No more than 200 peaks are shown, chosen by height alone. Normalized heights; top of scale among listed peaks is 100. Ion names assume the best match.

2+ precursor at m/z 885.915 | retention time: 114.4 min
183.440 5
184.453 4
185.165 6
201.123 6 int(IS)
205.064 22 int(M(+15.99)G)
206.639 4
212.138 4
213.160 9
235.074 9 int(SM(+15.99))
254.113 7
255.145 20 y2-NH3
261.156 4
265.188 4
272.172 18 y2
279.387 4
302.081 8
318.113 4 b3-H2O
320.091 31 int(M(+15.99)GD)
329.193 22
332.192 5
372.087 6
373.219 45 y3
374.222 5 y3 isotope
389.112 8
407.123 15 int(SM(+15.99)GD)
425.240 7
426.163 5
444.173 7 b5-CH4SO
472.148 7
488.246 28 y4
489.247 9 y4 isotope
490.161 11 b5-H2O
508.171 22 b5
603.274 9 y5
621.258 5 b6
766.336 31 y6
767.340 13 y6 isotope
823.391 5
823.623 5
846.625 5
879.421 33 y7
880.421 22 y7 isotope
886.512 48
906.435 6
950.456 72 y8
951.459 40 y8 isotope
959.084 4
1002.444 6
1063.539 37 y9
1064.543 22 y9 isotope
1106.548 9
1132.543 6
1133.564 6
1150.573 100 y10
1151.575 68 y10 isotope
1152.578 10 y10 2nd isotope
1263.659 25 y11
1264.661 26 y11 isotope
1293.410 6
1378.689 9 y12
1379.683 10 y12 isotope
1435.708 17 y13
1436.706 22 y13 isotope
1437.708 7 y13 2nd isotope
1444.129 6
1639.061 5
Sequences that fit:
* TSM(+15.99)GDISIALYDDTPR [very strong]
Elemental formula: C74H119N19O29S | Calculated monoisotopic mass: 1769.8142 Da | Backbone bonds with an ion: 12 of 15 | From protein: Peptidyl-prolyl cis-trans isomerase (ppiA, Q8KBH4) | Protein positions: 9-24 | Order taken from the database: T1-M3, P15-R16

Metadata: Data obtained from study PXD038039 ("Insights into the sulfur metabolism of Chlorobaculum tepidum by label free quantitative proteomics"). The biological source of the sample is Chlorobaculum tepidum TLS. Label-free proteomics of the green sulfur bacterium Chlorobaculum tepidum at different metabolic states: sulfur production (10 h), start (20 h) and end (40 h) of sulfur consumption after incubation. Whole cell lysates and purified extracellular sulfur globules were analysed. The peptides result from digestion with trypsin. Precursors were fragmented using HCD.